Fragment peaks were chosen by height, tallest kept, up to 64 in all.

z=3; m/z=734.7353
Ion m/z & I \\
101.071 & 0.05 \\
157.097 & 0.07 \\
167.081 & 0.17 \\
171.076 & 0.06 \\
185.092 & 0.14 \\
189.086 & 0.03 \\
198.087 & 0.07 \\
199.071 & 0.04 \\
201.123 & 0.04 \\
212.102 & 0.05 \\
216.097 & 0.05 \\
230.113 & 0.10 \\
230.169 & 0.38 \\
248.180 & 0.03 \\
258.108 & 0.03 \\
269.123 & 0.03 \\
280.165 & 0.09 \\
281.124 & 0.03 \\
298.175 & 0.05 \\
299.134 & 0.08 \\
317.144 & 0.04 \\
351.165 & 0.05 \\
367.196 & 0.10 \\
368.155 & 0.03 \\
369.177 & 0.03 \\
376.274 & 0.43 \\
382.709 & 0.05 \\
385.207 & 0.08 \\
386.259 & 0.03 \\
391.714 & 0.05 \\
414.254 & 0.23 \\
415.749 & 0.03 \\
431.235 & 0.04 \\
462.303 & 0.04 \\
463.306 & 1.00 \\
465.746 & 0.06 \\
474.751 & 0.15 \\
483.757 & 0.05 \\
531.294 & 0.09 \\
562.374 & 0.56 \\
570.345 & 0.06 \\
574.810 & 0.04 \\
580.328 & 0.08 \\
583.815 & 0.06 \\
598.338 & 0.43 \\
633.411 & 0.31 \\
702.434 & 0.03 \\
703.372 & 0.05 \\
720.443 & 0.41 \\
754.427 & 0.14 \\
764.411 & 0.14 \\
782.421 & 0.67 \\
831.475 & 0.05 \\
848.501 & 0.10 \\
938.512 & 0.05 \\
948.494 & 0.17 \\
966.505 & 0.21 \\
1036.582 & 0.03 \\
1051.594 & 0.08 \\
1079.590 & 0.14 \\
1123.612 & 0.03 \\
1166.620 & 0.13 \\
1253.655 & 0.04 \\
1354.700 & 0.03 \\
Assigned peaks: 101.07 -> imm. Q; 157.10 -> internal SP-CO; 167.08 -> internal SP-H2O; 171.08 -> internal ST-H2O; 185.09 -> internal SP; 189.09 -> internal ST; 198.09 -> internal QS-H2O; 201.12 -> internal SL; 212.10 -> internal TQ-H2O; 216.10 -> internal QS; 230.11 -> internal TQ; 230.17 -> cleaved tag; 280.17 -> internal PSL-H2O; 298.18 -> internal PSL; 299.13 -> internal STQ-H2O; 317.14 -> internal STQ; 369.18 -> internal SPSP; 376.27 -> y1; 385.21 -> internal SPSL; 386.26 -> a2; 414.25 -> b2; 415.75 -> y6-H2O²⁺; 463.31 -> y2; 562.37 -> y3; 570.35 -> a4; 580.33 -> b4-H2O; 598.34 -> b4; 633.41 -> y4; 702.43 -> y5-H2O; 720.44 -> y5; 754.43 -> a6; 764.41 -> b6-H2O; 782.42 -> b6; 831.48 -> y6-NH3; 848.50 -> y6; 938.51 -> a8; 948.49 -> b8-H2O; 966.51 -> b8; 1036.58 -> y8; 1051.59 -> a9; 1079.59 -> b9; 1123.61 -> y9; 1166.62 -> b10; 1253.66 -> b11; 1354.70 -> b12
Sequence: (+229.16)-PSPSPSPSLSSTQSAVSK(+229.16)
ID confidence: confident, 99%
Could also be: none
Modifications: a TMT 6/10/11-plex tag on the N-terminus and a TMT 6/10/11-plex tag on K18
Chemical formula: C89[13C]8H162N22[15N]2O33
Mass error: -4.7 ppm
Matched intensity: 87%
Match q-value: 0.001
From protein: NADH dehydrogenase [ubiquinone] iron-sulfur protein 7, mitochondrial (Ndufs7, Q9DC70)
Taxon: Mus musculus
Measured neutral mass: 2201.184 Da
Specificity: one end was not made by the enzyme
Residues the ladder does not order: P1-S2, P3-S4, P5-S6, P7-S8

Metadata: Organism: Mus musculus. The proteins were cleaved with trypsin. Data were collected with HCD fragmentation on Q Exactive Plus.